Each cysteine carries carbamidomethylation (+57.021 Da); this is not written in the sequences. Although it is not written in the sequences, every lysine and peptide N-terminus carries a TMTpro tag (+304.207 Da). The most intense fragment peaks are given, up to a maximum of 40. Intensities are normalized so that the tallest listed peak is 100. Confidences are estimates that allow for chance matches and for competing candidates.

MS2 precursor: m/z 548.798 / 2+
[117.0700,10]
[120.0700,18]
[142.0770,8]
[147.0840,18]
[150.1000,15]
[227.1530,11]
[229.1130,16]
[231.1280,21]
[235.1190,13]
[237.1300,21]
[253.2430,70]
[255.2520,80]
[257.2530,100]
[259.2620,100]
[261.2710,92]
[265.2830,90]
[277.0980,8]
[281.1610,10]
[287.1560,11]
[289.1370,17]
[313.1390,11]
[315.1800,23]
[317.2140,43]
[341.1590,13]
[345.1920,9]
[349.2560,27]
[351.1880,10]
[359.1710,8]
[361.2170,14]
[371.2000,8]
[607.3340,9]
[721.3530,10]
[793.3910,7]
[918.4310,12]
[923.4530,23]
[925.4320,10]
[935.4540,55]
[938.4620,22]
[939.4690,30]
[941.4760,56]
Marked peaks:
| m/z | ion |
|---|---|
| 361.2170 | y3 |
| 721.3530 | y7 |
| 607.3340 | b4 |
Peptide matches: {"AGSSESVR": "highly likely, 90%"}
Elemental formula: C38[13C]7H78N12[15N]2O17; Cleavages seen: 3 of 7; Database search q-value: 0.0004; Source protein: Complement C1r subcomponent (C1r, G3GUR1); Protein positions: 417-424; Measured neutral mass: 1095.581 Da; Residues the ladder does not order: G2-S4, S6-R8

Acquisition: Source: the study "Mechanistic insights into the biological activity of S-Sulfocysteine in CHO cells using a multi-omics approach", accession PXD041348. The sample is from Cricetulus griseus. Sample conditions: run type: fraction series; strain: CHO-K1 GS; material: cells; extract: tryptic peptides, high pH reversed-phase fraction; fraction: fraction 1. Cleavage enzyme: trypsin. Acquired on timsTOF Pro.